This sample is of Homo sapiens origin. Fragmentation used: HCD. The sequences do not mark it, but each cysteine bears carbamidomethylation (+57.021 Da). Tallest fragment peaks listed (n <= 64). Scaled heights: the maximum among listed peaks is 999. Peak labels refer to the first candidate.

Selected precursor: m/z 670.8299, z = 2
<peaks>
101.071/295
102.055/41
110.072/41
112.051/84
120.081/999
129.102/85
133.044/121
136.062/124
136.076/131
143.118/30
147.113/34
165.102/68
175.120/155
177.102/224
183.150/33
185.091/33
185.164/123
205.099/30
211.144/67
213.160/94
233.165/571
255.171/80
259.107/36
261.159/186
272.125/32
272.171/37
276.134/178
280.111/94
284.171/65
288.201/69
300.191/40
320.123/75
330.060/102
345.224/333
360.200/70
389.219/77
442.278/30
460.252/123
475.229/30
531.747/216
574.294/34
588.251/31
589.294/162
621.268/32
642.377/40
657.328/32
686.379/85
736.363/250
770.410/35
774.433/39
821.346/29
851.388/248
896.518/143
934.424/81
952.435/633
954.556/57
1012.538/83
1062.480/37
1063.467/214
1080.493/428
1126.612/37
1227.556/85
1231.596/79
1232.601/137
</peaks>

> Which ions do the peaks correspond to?
175.12 -> y1; 288.20 -> y2; 345.22 -> y3; 460.25 -> y4; 589.29 -> y5; 736.36 -> y6; 851.39 -> y7; 952.44 -> y8; 1080.49 -> y9; 1227.56 -> y10; 261.16 -> b2; 389.22 -> b3; 934.42 -> y8-H2O; 1062.48 -> y9-H2O; 1063.47 -> y9-NH3; 531.75 -> y9-H2O²⁺; 233.17 -> a2; 276.13 -> int FQ; 101.07 -> imm. Q; 102.06 -> imm. E; 120.08 -> imm. F

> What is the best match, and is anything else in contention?
IFQTDFEDGIR
Chance of being right: 99%

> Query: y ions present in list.
y1, y2, y3, y4, y5, y6, y7, y8, y9 and y10.

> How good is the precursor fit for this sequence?
m/z (calc) = 670.8277; error = +3.3 ppm.

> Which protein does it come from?
E3 ubiquitin-protein ligase RNF213 (RNF213, Q63HN8), residues 3376 to 3386.